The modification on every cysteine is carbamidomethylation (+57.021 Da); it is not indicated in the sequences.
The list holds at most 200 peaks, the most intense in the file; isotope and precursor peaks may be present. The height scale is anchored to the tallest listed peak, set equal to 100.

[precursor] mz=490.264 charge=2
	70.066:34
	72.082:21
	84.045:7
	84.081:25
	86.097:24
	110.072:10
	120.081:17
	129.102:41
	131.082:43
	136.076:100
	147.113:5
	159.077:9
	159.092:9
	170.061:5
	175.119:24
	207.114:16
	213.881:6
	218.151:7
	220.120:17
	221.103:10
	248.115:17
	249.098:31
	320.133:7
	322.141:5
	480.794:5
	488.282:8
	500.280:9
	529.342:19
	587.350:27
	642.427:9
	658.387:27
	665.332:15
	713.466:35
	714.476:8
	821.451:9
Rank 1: SAYAVNGVAK - 99%
Modifications: none; Calculated mass: 978.5134 Da; Organism: Dreissena polymorpha; Precursor neutral mass: 978.513 Da; Residues the ladder does not order: S1-A2, N6-V8
Peak identities: 147.113 is y(1) | 218.151 is y(2) | 488.282 is y(5) | 587.350 is y(6) | 658.387 is y(7) | 821.451 is y(8) | 159.077 is b(2) | 322.141 is b(3) | 129.102 is y(1)-H2O | 131.082 is a(2) | 72.082 is V immonium | 84.081 is K-NH3 immonium | 136.076 is Y immonium

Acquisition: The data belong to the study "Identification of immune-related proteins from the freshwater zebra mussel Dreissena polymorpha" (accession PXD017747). The sample was obtained from Dreissena polymorpha. Enzymatic digestion was performed using trypsin. The instrument used was Q Exactive HF.